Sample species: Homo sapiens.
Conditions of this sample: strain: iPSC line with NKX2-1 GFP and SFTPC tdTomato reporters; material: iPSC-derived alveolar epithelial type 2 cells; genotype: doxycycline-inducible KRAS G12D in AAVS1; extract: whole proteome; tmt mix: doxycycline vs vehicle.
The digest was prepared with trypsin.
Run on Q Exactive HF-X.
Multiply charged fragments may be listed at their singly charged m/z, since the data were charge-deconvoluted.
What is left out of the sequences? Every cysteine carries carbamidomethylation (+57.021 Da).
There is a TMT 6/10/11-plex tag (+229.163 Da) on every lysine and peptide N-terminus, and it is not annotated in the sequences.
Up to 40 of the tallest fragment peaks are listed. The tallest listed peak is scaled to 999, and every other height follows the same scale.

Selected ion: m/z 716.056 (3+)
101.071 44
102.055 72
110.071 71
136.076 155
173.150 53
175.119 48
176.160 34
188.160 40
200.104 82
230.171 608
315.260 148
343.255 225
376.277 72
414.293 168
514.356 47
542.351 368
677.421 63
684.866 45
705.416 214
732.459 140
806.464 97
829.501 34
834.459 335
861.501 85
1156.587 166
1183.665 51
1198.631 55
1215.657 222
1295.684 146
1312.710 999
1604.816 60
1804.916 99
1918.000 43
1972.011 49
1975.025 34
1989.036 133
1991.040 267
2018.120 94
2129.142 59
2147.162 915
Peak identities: y4 (732.459), y5 +E (861.501), y8 +PQE (1215.657), y9 +P (1312.710), y11 +YE (1604.816), b1 +L (343.255), b2 +A (414.293), b3 +Q (542.351), b4 +Y (705.416), b5 +E (834.459), y8-NH3 (1198.631), y9-NH3 (1295.684), a1 (315.260), a3 (514.356), a4 (677.421), a5 (806.464), int AQ (200.104), Q immonium (101.071), E immonium (102.055), Y immonium (136.076), intact tag (230.171)
Call: LAQYEPPQEEKRAE
Match probability: 99%
Elemental formula: C89[13C]8H154N22[15N]2O30 | Intensity explained: 65% | Cleavages seen: 8 of 13 | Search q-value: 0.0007 | Source protein: c-Myc-binding protein (MYCBP, Q99417) | Protein's organism: Homo sapiens | Measured neutral mass: 2145.146 Da | Order taken from the database: P7-E9, K11-E14